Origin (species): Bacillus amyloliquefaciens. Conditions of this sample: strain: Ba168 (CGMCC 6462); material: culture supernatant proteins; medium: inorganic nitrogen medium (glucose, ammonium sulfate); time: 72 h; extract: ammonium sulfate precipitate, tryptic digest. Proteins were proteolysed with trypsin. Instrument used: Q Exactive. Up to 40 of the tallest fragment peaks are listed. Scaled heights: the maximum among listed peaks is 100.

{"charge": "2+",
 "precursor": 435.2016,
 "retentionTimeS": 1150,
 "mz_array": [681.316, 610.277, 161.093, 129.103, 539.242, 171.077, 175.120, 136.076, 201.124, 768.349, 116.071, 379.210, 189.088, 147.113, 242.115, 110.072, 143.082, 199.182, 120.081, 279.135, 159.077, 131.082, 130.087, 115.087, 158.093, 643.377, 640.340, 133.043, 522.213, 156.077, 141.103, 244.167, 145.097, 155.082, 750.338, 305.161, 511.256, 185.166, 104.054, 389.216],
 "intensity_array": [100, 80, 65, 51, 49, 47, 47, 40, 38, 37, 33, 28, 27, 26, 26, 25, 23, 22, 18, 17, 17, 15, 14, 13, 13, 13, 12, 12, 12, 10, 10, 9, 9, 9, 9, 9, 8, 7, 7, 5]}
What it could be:
1) TSAAC(+57.02)GFR | 0.99
PTMs: carbamidomethylation on C5 | Molecular formula: C35H56N12O12S | Calculated monoisotopic mass: 868.3861 Da | Precursor error: +2.9 ppm | Cleavages seen: 6 of 7 | Observed mass: 868.389 Da | Order taken from the database: G6-F7
Peak assignments: 175.120 y1, 379.210 y3, 539.242 y4, 610.277 y5, 681.316 y6, 768.349 y7, 189.088 b2, 158.093 y1-NH3, 305.161 y2-NH3, 522.213 y4-NH3, 750.338 y7-H2O, 171.077 b2-H2O, 242.115 b3-H2O, 161.093 a2, 115.087 int AA-CO, 131.082 int SA-CO, 143.082 int AA, 159.077 int SA, 120.081 immonium F, 133.043 immonium C(cam)